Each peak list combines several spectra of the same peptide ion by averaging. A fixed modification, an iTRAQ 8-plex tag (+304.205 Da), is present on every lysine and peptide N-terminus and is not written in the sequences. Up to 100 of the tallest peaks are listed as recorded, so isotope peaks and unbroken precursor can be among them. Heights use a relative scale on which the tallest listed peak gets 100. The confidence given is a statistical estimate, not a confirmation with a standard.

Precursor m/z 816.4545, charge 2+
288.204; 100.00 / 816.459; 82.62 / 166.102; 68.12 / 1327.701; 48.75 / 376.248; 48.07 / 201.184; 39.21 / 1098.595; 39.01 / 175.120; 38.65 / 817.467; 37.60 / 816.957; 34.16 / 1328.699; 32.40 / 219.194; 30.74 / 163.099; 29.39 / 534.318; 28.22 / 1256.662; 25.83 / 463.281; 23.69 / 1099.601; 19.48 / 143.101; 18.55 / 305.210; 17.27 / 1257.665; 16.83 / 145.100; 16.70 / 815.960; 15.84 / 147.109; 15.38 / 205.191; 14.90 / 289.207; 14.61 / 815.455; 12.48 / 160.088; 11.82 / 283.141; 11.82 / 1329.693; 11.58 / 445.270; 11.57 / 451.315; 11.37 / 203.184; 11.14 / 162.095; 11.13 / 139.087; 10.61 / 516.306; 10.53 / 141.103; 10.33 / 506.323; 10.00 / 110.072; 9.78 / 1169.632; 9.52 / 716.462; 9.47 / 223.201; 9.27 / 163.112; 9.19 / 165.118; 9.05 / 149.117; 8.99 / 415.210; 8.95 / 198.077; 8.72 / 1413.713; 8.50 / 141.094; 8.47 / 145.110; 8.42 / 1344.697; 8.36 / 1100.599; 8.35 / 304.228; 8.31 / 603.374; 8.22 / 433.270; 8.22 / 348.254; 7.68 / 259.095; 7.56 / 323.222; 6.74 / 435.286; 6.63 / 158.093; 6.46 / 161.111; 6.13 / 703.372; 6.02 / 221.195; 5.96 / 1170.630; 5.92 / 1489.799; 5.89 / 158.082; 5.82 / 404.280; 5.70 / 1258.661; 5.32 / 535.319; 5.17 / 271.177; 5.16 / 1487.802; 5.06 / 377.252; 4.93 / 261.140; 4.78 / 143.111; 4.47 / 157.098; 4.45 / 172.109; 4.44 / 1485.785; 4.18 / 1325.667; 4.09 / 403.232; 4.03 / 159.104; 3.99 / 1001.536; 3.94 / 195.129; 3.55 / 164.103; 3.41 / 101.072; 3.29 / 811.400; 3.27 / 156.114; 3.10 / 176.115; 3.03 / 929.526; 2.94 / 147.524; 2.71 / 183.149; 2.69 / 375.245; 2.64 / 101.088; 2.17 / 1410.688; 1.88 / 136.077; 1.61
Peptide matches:
1. ASAPGQISVNDLR: 99%
Modifications: only the fixed ones | Theoretical neutral mass: 1630.8945 Da | Intensity explained: 57% | Taxon: Escherichia coli
Annotated peaks: 175.120 = y1+; 288.204 = y2+; 403.232 = y3+; 703.372 = y6+; 1001.536 = y9+; 1098.595 = y10+; 1169.632 = y11+; 1256.662 = y12+; 376.248 = b1+; 463.281 = b2+; 534.318 = b3+; 929.526 = b7+; 1344.697 = b11+; 158.093 = y1-NH3+; 271.177 = y2-NH3+; 445.270 = b2-H2O+; 516.306 = b3-H2O+; 1327.701 = b11-NH3+; 348.254 = a1+; 435.286 = a2+; 506.323 = a3+; 816.459 = prec++; 283.141 = int. PGQ; 101.072 = immonium Q; 305.210 = whole tag; 289.207 = y2+ 13C; 377.252 = b1+ 13C; 535.319 = b3+ 13C; 816.957 = prec++ 13C; 817.467 = prec++ 13C2; 1099.601 = y10+ 13C; 1100.599 = y10+ 13C2; 1170.630 = y11+ 13C; 1257.665 = y12+ 13C; 1258.661 = y12+ 13C2; 1328.699 = b11-NH3+ 13C; 1329.693 = b11-NH3+ 13C2

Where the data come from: Species of origin: Escherichia coli. The fragments were produced by HCD.